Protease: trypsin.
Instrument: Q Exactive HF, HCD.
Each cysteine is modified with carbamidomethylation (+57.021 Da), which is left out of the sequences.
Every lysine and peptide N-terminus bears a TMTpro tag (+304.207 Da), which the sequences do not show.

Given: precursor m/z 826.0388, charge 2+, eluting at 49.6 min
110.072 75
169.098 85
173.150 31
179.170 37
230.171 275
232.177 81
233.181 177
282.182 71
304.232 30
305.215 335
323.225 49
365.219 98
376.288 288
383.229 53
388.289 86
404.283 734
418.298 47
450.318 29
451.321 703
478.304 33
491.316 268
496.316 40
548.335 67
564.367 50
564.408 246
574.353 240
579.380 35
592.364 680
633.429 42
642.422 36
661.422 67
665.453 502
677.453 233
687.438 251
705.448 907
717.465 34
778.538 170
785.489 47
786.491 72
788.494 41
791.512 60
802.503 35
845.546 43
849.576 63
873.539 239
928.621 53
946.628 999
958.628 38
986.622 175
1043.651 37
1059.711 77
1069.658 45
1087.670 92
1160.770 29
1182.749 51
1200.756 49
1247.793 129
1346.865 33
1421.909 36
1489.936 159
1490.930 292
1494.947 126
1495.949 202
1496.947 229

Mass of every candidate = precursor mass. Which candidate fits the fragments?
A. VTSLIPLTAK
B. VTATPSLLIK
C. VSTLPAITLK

Option C. The b and y ions that match come to 8 for A, 6 for B and 18 for C.

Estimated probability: 0.99
Ion assignments:
y1 451.321
y2 564.408
y3 665.453
y4 778.538
y5 849.576
y6 946.628
y7 1059.711
y8 1160.770
y9 1247.793
b1 404.283
b2 491.316
b3 592.364
b4 705.448
b5 802.503
b6 873.539
b7 986.622
b8 1087.670
b9 1200.756
y6-H2O 928.621
b3-H2O 574.353
b4-H2O 687.438
b8-H2O 1069.658
b9-H2O 1182.749
a1 376.288
a3 564.367
a4 677.453
a6 845.546
a7 958.628
int(PA) 169.098
int(LPA) 282.182
int(TLPA) 383.229
int(PAITL) 496.316
tag ion 305.215